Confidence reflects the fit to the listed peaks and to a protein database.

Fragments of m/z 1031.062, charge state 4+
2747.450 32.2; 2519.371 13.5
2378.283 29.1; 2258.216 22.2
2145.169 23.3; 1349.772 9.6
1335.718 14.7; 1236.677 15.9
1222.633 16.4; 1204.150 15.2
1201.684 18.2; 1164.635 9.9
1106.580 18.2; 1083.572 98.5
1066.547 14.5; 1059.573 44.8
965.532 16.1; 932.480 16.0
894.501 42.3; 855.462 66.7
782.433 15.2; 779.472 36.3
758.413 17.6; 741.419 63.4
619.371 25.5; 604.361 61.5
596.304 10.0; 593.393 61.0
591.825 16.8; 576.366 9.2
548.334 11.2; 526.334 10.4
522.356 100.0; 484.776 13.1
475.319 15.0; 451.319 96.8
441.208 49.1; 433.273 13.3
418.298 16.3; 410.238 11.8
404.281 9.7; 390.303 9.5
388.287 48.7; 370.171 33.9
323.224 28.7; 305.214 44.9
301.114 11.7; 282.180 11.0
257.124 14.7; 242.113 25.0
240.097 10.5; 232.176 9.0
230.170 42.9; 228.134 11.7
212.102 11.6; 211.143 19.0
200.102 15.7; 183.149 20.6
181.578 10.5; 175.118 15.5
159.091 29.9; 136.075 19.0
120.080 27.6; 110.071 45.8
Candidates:
  (ac)-AQQAADK(tmtpro)YLYVDK(tmtpro)NFINNPLAQADWAAK(tmtpro) [99%]
Modifications: acetylation on the N-terminus, a TMTpro tag on K7, a TMTpro tag on K13 and a TMTpro tag on K28; Formula: C170[13C]21H293N41[15N]6O53; Calculated monoisotopic mass: 4120.2204 Da; Backbone bonds with an ion: 16 of 27; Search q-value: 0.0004; Source protein: Myosin-9 (Myh9, Q8VDD5); Organism: Mus musculus; Order not fixed by the main ion series: A1-Q2, A5-K7, Y10-K13, N14-I16, P19-L20, A21-Q22
Assigned peaks: 451.32 y1+, 522.36 y2+, 593.39 y3+, 779.47 y4+, 894.50 y5+, 965.53 y6+, 1164.64 y8+, 242.11 b2+, 370.17 b3+, 441.21 b4+, 1059.57 b7+, 1222.63 b8+, 1335.72 b9+, 2145.17 b13+, 2519.37 b16+, 2747.45 b18+, 576.37 y3-NH3+, 183.15 int. PL-CO, 200.10 int. QA, 211.14 int. PL, 212.10 int. NP, 228.13 int. IN, 257.12 int. QQ, 282.18 int. PLA, 410.24 int. PLAQ, 548.33 int. DK(tmtpro), 596.30 int. PLAQAD, 619.37 int. ADK(tmtpro), 782.43 int. ADK(tmtpro)Y, 120.08 Imm-F, 136.08 Imm-Y, 159.09 Imm-W, 305.21 whole tag

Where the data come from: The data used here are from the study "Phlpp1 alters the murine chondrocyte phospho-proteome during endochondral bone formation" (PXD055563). Taxonomy: Mus musculus. The sample: material: chondrocytes; extract: total protein (unenriched); fraction: 11. Protein cleavage by trypsin. The spectra were recorded on Orbitrap Fusion Lumos.